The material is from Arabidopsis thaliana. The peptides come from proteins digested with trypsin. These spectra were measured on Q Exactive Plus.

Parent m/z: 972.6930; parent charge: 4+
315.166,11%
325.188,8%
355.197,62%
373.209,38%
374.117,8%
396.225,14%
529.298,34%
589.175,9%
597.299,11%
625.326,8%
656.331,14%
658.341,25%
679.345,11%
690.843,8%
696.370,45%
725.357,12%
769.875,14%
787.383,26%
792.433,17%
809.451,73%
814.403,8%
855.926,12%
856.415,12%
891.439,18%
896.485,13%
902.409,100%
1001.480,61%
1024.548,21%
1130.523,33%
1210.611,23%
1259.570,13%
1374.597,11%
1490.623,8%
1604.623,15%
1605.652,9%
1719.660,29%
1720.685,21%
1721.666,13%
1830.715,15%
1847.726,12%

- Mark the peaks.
  373.209	y3 +EPK
529.298	y5 +GV
658.341	y6 +E
787.383	y7 +E
902.409	y8 +D
1001.480	y9 +V
1130.523	y10 +E
1259.570	y11 +E
1374.597	y12 +D
1719.660	y15 +DDD
1847.726	y16 +Q
396.225	b4
597.299	b6 +SN
696.370	b7 +V
809.451	b8 +I
896.485	b9 +S
1024.548	b10 +Q
1210.611	b12 +GE
355.197	y3-H2O
1830.715	y16-NH3
679.345	b7-NH3
792.433	b8-NH3
315.166	internal-NLS
325.188	internal-PNL
374.117	internal-DEE
625.326	internal-PNLSNV

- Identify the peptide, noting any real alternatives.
  APNLSNVISQGETSSAATAAAVQDDDDEEVDEEGVEPK (secure, 99%)

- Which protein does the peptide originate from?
  Nascent polypeptide-associated complex subunit alpha-like protein 3 (At5g13850, Q6ICZ8), residues 131 to 168 (not unique: other genes encoding it, 1).

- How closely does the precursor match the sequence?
  Calc. m/z 972.6911, error +2.0 ppm.